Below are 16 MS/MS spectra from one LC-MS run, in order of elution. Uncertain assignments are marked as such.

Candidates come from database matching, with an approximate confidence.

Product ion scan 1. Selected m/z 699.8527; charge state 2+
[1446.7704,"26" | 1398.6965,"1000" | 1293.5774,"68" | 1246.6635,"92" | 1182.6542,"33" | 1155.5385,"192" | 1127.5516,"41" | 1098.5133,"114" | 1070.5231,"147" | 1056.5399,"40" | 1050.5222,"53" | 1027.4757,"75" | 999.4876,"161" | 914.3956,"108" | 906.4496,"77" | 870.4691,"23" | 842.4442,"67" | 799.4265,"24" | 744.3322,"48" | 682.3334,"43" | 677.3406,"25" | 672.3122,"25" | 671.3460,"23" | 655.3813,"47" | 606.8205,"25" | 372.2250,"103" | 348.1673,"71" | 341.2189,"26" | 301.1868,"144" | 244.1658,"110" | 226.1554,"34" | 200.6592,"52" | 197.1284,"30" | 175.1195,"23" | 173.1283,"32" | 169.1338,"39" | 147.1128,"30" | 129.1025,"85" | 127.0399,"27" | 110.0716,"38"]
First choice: SPASTPGITGNSGPR (doubtful) / KTRATFDTSDTR (doubtful)
The evidence is split between these peptides.
Neutral mass: 1397.691 Da
What each peak is, assuming the first:
[1446.7704,"26" ? | 1398.6965,"1000" p | 1293.5774,"68" ? | 1246.6635,"92" ? | 1182.6542,"33" ? | 1155.5385,"192" ? | 1127.5516,"41" b13 | 1098.5133,"114" ? | 1070.5231,"147" b12 | 1056.5399,"40" y11 | 1050.5222,"53" ? | 1027.4757,"75" ? | 999.4876,"161" ? | 914.3956,"108" ? | 906.4496,"77" ? | 870.4691,"23" ? | 842.4442,"67" ? | 799.4265,"24" ? | 744.3322,"48" ? | 682.3334,"43" ? | 677.3406,"25" ? | 672.3122,"25" ? | 671.3460,"23" ? | 655.3813,"47" ? | 606.8205,"25" ? | 372.2250,"103" ? | 348.1673,"71" ? | 341.2189,"26" ? | 301.1868,"144" ? | 244.1658,"110" ? | 226.1554,"34" ? | 200.6592,"52" ? | 197.1284,"30" ? | 175.1195,"23" y1 | 173.1283,"32" ? | 169.1338,"39" ? | 147.1128,"30" ? | 129.1025,"85" ? | 127.0399,"27" ? | 110.0716,"38" ?]

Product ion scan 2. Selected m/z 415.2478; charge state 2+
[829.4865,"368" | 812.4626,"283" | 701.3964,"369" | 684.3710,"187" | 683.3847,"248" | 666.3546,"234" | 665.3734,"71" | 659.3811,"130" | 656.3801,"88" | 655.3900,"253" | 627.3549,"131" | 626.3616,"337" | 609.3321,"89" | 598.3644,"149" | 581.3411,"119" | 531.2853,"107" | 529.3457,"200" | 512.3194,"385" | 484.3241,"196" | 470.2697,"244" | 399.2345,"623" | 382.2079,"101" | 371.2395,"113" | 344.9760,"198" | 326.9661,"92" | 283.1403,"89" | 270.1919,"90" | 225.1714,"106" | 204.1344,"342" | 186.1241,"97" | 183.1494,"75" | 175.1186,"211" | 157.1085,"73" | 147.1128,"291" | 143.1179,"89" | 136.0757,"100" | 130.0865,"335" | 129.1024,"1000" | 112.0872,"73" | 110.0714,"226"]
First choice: RLELNGK (fairly confident)
Bond coverage: 5 of 6
Neutral mass: 828.481 Da
What each peak is:
[829.4865,"368" p | 812.4626,"283" ? | 701.3964,"369" ? | 684.3710,"187" ? | 683.3847,"248" b6 | 666.3546,"234" b6-NH3 | 665.3734,"71" b6-H2O | 659.3811,"130" ? | 656.3801,"88" ? | 655.3900,"253" a6 | 627.3549,"131" ? | 626.3616,"337" b5 | 609.3321,"89" b5-NH3 | 598.3644,"149" a5 | 581.3411,"119" ? | 531.2853,"107" ? | 529.3457,"200" ? | 512.3194,"385" b4 | 484.3241,"196" a4 | 470.2697,"244" ? | 399.2345,"623" b3 | 382.2079,"101" b3-NH3 | 371.2395,"113" a3 | 344.9760,"198" ? | 326.9661,"92" ? | 283.1403,"89" ? | 270.1919,"90" b2 | 225.1714,"106" ? | 204.1344,"342" y2 | 186.1241,"97" y2-H2O | 183.1494,"75" ? | 175.1186,"211" ? | 157.1085,"73" ? | 147.1128,"291" y1 | 143.1179,"89" ? | 136.0757,"100" ? | 130.0865,"335" y1-NH3 | 129.1024,"1000" y1-H2O | 112.0872,"73" Imm-R-NH3 | 110.0714,"226" ?]

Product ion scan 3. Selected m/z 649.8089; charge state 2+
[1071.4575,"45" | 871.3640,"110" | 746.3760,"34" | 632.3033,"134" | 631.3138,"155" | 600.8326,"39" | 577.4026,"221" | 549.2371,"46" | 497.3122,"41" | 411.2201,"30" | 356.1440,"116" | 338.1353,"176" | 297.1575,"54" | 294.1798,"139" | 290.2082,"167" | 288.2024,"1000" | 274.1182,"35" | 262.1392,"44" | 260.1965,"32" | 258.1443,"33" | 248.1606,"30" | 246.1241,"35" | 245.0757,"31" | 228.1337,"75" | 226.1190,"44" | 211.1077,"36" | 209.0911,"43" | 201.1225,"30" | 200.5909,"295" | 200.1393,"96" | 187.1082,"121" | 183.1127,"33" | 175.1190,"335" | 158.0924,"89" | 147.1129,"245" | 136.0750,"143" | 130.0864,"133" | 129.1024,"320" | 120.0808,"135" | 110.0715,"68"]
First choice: INSISEDEYTK (fairly confident)
Bond coverage: 5 of 10
Neutral mass: 1297.603 Da
What each peak is:
[1071.4575,"45" ? | 871.3640,"110" y7 | 746.3760,"34" ? | 632.3033,"134" ? | 631.3138,"155" ? | 600.8326,"39" ? | 577.4026,"221" ? | 549.2371,"46" ? | 497.3122,"41" ? | 411.2201,"30" y3 | 356.1440,"116" ? | 338.1353,"176" ? | 297.1575,"54" b3-H2O | 294.1798,"139" ? | 290.2082,"167" ? | 288.2024,"1000" ? | 274.1182,"35" ? | 262.1392,"44" ? | 260.1965,"32" ? | 258.1443,"33" ? | 248.1606,"30" y2 | 246.1241,"35" ? | 245.0757,"31" ? | 228.1337,"75" b2 | 226.1190,"44" ? | 211.1077,"36" b2-NH3 | 209.0911,"43" ? | 201.1225,"30" ? | 200.5909,"295" ? | 200.1393,"96" a2 | 187.1082,"121" ? | 183.1127,"33" ? | 175.1190,"335" ? | 158.0924,"89" ? | 147.1129,"245" y1 | 136.0750,"143" Imm-Y | 130.0864,"133" y1-NH3 | 129.1024,"320" y1-H2O | 120.0808,"135" ? | 110.0715,"68" ?]

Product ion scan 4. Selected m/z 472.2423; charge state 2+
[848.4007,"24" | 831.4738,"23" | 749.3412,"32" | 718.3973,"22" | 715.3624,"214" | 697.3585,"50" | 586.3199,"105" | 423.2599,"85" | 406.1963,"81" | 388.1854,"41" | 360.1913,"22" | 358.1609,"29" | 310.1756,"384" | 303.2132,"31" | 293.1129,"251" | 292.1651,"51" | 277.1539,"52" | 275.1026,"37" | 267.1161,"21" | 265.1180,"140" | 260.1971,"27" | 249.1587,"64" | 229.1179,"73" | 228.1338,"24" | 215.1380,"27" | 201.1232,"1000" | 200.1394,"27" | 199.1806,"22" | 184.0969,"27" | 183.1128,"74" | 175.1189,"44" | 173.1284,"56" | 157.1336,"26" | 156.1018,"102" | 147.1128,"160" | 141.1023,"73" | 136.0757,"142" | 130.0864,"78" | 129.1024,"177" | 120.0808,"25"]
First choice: DIEYIYK (fairly confident)
Bond coverage: 5 of 6
Neutral mass: 942.470 Da
What each peak is:
[848.4007,"24" ? | 831.4738,"23" ? | 749.3412,"32" ? | 718.3973,"22" ? | 715.3624,"214" y5 | 697.3585,"50" y5-H2O | 586.3199,"105" y4 | 423.2599,"85" y3 | 406.1963,"81" internal-IEY | 388.1854,"41" internal-IEY-H2O | 360.1913,"22" ? | 358.1609,"29" b3 | 310.1756,"384" y2 | 303.2132,"31" ? | 293.1129,"251" internal-EY | 292.1651,"51" y2-H2O | 277.1539,"52" internal-YI | 275.1026,"37" internal-EY-H2O | 267.1161,"21" ? | 265.1180,"140" internal-EY-CO | 260.1971,"27" ? | 249.1587,"64" internal-YI-CO | 229.1179,"73" b2 | 228.1338,"24" ? | 215.1380,"27" ? | 201.1232,"1000" a2 | 200.1394,"27" ? | 199.1806,"22" ? | 184.0969,"27" ? | 183.1128,"74" ? | 175.1189,"44" ? | 173.1284,"56" ? | 157.1336,"26" ? | 156.1018,"102" ? | 147.1128,"160" y1 | 141.1023,"73" ? | 136.0757,"142" Imm-Y | 130.0864,"78" y1-NH3 | 129.1024,"177" y1-H2O | 120.0808,"25" ?]

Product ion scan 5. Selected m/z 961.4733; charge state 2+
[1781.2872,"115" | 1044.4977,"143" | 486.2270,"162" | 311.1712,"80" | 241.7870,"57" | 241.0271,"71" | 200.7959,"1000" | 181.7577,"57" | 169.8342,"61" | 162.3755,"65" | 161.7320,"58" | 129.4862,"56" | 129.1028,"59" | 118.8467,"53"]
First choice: ALDWIAAHPSKEDQNQV (tentative)
Neutral mass: 1920.932 Da
What each peak is:
[1781.2872,"115" ? | 1044.4977,"143" y9 | 486.2270,"162" b4 | 311.1712,"80" ? | 241.7870,"57" ? | 241.0271,"71" ? | 200.7959,"1000" ? | 181.7577,"57" ? | 169.8342,"61" ? | 162.3755,"65" ? | 161.7320,"58" ? | 129.4862,"56" ? | 129.1028,"59" ? | 118.8467,"53" ?]

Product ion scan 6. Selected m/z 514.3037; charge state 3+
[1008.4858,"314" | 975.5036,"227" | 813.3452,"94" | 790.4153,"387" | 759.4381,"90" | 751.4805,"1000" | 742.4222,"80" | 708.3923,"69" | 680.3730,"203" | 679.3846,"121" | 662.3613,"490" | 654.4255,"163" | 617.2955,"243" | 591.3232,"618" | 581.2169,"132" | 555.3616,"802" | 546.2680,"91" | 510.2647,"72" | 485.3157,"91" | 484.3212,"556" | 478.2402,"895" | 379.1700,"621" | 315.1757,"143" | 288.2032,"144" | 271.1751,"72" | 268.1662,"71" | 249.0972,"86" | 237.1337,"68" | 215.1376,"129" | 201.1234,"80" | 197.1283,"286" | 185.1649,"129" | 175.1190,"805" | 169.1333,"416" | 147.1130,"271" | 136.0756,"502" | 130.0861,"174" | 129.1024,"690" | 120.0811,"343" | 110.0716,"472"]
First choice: unknown
Neutral mass: 1539.889 Da

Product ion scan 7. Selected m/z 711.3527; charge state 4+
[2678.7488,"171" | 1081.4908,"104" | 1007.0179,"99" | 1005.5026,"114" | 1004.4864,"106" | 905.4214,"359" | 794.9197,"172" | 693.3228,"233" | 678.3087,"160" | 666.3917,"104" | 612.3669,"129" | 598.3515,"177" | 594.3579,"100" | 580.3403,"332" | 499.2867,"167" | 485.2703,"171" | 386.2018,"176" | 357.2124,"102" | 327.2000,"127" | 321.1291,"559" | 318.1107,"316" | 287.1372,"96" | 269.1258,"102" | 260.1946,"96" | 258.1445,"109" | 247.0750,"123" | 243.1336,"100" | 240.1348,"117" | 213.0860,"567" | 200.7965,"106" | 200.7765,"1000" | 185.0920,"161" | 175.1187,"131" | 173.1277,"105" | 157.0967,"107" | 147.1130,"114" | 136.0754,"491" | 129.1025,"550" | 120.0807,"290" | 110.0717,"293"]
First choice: none found
Neutral mass: 2841.382 Da

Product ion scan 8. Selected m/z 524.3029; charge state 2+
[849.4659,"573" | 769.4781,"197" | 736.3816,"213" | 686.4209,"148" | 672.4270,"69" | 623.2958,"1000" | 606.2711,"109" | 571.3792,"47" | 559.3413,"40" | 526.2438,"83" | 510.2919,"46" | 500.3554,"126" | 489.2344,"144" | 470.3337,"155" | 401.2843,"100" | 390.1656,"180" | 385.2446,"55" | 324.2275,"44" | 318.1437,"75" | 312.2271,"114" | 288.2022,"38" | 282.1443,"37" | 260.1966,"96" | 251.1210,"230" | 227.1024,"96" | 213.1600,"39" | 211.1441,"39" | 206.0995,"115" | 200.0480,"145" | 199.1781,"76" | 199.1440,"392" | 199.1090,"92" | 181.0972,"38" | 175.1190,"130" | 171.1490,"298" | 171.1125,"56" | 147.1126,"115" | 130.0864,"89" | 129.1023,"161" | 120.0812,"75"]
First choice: VVIIPGYMR (fairly confident)
Bond coverage: 5 of 8
Neutral mass: 1046.591 Da
What each peak is:
[849.4659,"573" y7 | 769.4781,"197" ? | 736.3816,"213" y6 | 686.4209,"148" ? | 672.4270,"69" ? | 623.2958,"1000" y5 | 606.2711,"109" y5-NH3 | 571.3792,"47" ? | 559.3413,"40" ? | 526.2438,"83" y4 | 510.2919,"46" ? | 500.3554,"126" ? | 489.2344,"144" ? | 470.3337,"155" ? | 401.2843,"100" ? | 390.1656,"180" ? | 385.2446,"55" ? | 324.2275,"44" internal-IIP | 318.1437,"75" internal-PGY | 312.2271,"114" b3 | 288.2022,"38" ? | 282.1443,"37" ? | 260.1966,"96" ? | 251.1210,"230" ? | 227.1024,"96" ? | 213.1600,"39" internal-VI | 211.1441,"39" internal-IP | 206.0995,"115" ? | 200.0480,"145" ? | 199.1781,"76" ? | 199.1440,"392" b2 | 199.1090,"92" ? | 181.0972,"38" ? | 175.1190,"130" y1 | 171.1490,"298" a2 | 171.1125,"56" ? | 147.1126,"115" ? | 130.0864,"89" ? | 129.1023,"161" ? | 120.0812,"75" ?]

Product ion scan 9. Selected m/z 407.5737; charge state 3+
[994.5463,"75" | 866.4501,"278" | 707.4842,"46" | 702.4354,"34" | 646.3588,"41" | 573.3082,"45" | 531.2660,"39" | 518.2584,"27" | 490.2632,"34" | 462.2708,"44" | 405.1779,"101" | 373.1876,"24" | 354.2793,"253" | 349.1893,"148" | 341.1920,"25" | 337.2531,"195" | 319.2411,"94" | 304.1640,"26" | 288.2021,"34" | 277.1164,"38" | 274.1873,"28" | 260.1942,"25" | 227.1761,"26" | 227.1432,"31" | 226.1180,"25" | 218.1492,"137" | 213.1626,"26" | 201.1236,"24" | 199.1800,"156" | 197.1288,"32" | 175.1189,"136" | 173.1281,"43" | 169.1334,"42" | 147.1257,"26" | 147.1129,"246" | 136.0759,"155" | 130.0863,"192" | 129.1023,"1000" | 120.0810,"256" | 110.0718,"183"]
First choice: IIKFEQIMAK (fairly confident)
Bond coverage: 6 of 9
Neutral mass: 1219.699 Da
What each peak is:
[994.5463,"75" y8 | 866.4501,"278" y7 | 707.4842,"46" ? | 702.4354,"34" ? | 646.3588,"41" ? | 573.3082,"45" y5-NH3 | 531.2660,"39" ? | 518.2584,"27" internal-FEQI | 490.2632,"34" ? | 462.2708,"44" y4 | 405.1779,"101" internal-FEQ | 373.1876,"24" internal-QIM | 354.2793,"253" ? | 349.1893,"148" y3 | 341.1920,"25" ? | 337.2531,"195" b3-H2O | 319.2411,"94" ? | 304.1640,"26" ? | 288.2021,"34" ? | 277.1164,"38" internal-FE | 274.1873,"28" ? | 260.1942,"25" ? | 227.1761,"26" b2 | 227.1432,"31" ? | 226.1180,"25" ? | 218.1492,"137" y2 | 213.1626,"26" ? | 201.1236,"24" y2-NH3 | 199.1800,"156" a2 | 197.1288,"32" ? | 175.1189,"136" ? | 173.1281,"43" ? | 169.1334,"42" b3-H2O^2 | 147.1257,"26" ? | 147.1129,"246" y1 | 136.0759,"155" ? | 130.0863,"192" y1-NH3 | 129.1023,"1000" y1-H2O | 120.0810,"256" Imm-F | 110.0718,"183" ?]

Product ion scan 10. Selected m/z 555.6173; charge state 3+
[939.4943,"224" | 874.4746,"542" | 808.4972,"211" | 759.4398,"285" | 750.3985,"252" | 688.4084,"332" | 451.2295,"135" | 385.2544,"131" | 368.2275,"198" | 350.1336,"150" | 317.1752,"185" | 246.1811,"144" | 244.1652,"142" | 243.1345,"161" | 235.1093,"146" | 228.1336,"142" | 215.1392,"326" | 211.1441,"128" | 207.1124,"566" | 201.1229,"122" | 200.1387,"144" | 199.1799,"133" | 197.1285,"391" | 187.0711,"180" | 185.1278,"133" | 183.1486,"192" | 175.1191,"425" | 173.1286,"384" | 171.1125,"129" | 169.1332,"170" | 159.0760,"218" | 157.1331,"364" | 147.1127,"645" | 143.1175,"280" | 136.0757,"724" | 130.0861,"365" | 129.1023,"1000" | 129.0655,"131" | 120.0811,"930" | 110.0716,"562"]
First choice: ELLNDDSKFEDIVK (fairly confident)
Bond coverage: 4 of 13
Neutral mass: 1663.830 Da
What each peak is:
[939.4943,"224" ? | 874.4746,"542" ? | 808.4972,"211" ? | 759.4398,"285" ? | 750.3985,"252" y6 | 688.4084,"332" ? | 451.2295,"135" ? | 385.2544,"131" ? | 368.2275,"198" ? | 350.1336,"150" ? | 317.1752,"185" ? | 246.1811,"144" y2 | 244.1652,"142" ? | 243.1345,"161" b2 | 235.1093,"146" ? | 228.1336,"142" ? | 215.1392,"326" a2 | 211.1441,"128" ? | 207.1124,"566" ? | 201.1229,"122" ? | 200.1387,"144" ? | 199.1799,"133" ? | 197.1285,"391" ? | 187.0711,"180" ? | 185.1278,"133" ? | 183.1486,"192" ? | 175.1191,"425" ? | 173.1286,"384" ? | 171.1125,"129" ? | 169.1332,"170" ? | 159.0760,"218" ? | 157.1331,"364" ? | 147.1127,"645" y1 | 143.1175,"280" ? | 136.0757,"724" ? | 130.0861,"365" y1-NH3 | 129.1023,"1000" y1-H2O | 129.0655,"131" ? | 120.0811,"930" Imm-F | 110.0716,"562" ?]

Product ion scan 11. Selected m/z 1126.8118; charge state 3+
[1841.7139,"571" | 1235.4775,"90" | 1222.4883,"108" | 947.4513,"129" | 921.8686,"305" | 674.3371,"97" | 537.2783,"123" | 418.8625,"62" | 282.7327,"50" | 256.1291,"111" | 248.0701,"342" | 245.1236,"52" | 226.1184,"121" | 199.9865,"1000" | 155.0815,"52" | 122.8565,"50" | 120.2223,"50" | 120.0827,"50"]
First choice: SC(cam)VPGALSTEYNTGVPYDNMC(cam)DLC(cam)HGASFR (tentative)
Neutral mass: 3377.414 Da
What each peak is:
[1841.7139,"571" ? | 1235.4775,"90" ? | 1222.4883,"108" ? | 947.4513,"129" y8 | 921.8686,"305" y15^2 | 674.3371,"97" y6 | 537.2783,"123" y5 | 418.8625,"62" ? | 282.7327,"50" ? | 256.1291,"111" ? | 248.0701,"342" b2 | 245.1236,"52" ? | 226.1184,"121" internal-PGA | 199.9865,"1000" ? | 155.0815,"52" ? | 122.8565,"50" ? | 120.2223,"50" ? | 120.0827,"50" Imm-F]

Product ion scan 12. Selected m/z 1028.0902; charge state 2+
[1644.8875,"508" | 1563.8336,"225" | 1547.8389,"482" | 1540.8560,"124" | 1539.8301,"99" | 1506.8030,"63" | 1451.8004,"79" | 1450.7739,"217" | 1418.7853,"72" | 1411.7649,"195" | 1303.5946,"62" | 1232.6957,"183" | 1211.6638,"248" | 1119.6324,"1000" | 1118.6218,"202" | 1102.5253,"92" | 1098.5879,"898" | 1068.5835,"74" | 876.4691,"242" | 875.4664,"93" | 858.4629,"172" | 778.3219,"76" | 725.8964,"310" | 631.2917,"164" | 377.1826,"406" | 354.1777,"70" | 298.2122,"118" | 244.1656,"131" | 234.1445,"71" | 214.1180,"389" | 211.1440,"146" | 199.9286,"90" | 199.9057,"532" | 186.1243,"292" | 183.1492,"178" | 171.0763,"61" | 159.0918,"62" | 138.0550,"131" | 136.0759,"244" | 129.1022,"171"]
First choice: LALLPPPPSTPLPQITAGGSK (fairly confident)
Bond coverage: 6 of 20
Neutral mass: 2054.166 Da
What each peak is:
[1644.8875,"508" y17 | 1563.8336,"225" ? | 1547.8389,"482" y16 | 1540.8560,"124" ? | 1539.8301,"99" ? | 1506.8030,"63" ? | 1451.8004,"79" ? | 1450.7739,"217" y15 | 1418.7853,"72" ? | 1411.7649,"195" ? | 1303.5946,"62" ? | 1232.6957,"183" ? | 1211.6638,"248" ? | 1119.6324,"1000" ? | 1118.6218,"202" ? | 1102.5253,"92" ? | 1098.5879,"898" ? | 1068.5835,"74" ? | 876.4691,"242" ? | 875.4664,"93" ? | 858.4629,"172" y9 | 778.3219,"76" ? | 725.8964,"310" y15^2 | 631.2917,"164" ? | 377.1826,"406" ? | 354.1777,"70" ? | 298.2122,"118" b3 | 244.1656,"131" ? | 234.1445,"71" y2 | 214.1180,"389" ? | 211.1440,"146" ? | 199.9286,"90" ? | 199.9057,"532" ? | 186.1243,"292" ? | 183.1492,"178" ? | 171.0763,"61" ? | 159.0918,"62" ? | 138.0550,"131" ? | 136.0759,"244" ? | 129.1022,"171" y1-H2O]

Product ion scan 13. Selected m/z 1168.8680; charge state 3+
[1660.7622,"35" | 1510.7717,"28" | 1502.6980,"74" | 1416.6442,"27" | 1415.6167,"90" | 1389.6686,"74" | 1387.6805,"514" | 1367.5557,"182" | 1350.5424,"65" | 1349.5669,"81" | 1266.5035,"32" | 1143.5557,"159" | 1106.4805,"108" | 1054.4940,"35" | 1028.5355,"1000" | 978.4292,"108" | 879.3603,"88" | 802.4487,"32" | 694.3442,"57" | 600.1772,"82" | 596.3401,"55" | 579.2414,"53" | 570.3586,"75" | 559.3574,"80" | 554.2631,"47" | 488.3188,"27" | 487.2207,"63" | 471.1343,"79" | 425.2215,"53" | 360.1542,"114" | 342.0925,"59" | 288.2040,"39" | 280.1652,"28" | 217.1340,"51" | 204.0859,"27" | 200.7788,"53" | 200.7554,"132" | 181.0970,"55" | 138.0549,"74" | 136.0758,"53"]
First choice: no confident match
Neutral mass: 3503.582 Da

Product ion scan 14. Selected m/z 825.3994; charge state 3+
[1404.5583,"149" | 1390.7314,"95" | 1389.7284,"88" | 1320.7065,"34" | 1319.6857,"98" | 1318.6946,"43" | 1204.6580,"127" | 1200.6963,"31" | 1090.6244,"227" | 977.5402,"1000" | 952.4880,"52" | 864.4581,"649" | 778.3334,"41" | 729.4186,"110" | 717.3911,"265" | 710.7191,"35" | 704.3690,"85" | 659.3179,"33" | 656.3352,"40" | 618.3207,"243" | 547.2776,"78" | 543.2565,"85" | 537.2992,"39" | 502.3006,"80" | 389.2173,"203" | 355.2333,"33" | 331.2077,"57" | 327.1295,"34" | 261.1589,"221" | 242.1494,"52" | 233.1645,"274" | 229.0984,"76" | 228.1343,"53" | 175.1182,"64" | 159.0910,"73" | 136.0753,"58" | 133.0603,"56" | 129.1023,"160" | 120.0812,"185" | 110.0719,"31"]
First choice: unidentified
Neutral mass: 2473.176 Da
Seems to contain ions of: LFANNILFVASEVGR/2 at m/z 825.45, with 175.1182 (y1), 261.1589 (b2), 331.2077 (y3), 618.3207 (y6), 717.3911 (y7), 864.4581 (y8), 977.5402 (y9), 1090.6244 (y10)

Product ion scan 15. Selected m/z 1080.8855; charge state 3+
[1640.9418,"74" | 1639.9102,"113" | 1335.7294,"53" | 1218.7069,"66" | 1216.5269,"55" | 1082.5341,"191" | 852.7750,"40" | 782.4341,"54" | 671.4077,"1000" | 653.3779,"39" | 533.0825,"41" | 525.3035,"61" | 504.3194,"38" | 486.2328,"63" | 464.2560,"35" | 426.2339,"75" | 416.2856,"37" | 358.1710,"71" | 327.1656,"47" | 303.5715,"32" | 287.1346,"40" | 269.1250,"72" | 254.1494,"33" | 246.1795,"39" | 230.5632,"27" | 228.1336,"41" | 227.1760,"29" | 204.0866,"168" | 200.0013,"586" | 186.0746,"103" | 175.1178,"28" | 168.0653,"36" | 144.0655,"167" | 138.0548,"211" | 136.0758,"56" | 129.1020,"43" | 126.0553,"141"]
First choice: GTQAQPDNSTAQLNLINASEQFLQPGTAVVK (tentative)
Neutral mass: 3239.635 Da
What each peak is:
[1640.9418,"74" ? | 1639.9102,"113" ? | 1335.7294,"53" ? | 1218.7069,"66" ? | 1216.5269,"55" ? | 1082.5341,"191" ? | 852.7750,"40" ? | 782.4341,"54" y8-NH3 | 671.4077,"1000" y7 | 653.3779,"39" ? | 533.0825,"41" ? | 525.3035,"61" internal-PGTAVV | 504.3194,"38" ? | 486.2328,"63" b5 | 464.2560,"35" ? | 426.2339,"75" internal-PGTAV | 416.2856,"37" y4 | 358.1710,"71" b4 | 327.1656,"47" internal-PGTA | 303.5715,"32" ? | 287.1346,"40" b3 | 269.1250,"72" b3-H2O | 254.1494,"33" ? | 246.1795,"39" y2 | 230.5632,"27" ? | 228.1336,"41" ? | 227.1760,"29" ? | 204.0866,"168" ? | 200.0013,"586" ? | 186.0746,"103" ? | 175.1178,"28" ? | 168.0653,"36" ? | 144.0655,"167" ? | 138.0548,"211" ? | 136.0758,"56" ? | 129.1020,"43" y1-H2O | 126.0553,"141" ?]

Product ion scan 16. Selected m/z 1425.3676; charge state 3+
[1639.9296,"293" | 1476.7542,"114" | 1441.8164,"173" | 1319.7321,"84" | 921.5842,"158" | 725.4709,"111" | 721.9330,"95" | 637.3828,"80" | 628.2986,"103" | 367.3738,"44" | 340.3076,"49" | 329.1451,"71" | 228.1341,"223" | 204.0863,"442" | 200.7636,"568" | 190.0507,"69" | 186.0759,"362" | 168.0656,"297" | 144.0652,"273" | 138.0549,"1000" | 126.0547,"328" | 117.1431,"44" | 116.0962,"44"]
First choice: no confident match
Neutral mass: 4273.081 Da

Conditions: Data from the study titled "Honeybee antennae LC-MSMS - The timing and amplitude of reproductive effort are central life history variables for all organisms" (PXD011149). The sample under study is from Apis mellifera. enzyme=trypsin. Acquisition was done on Q Exactive.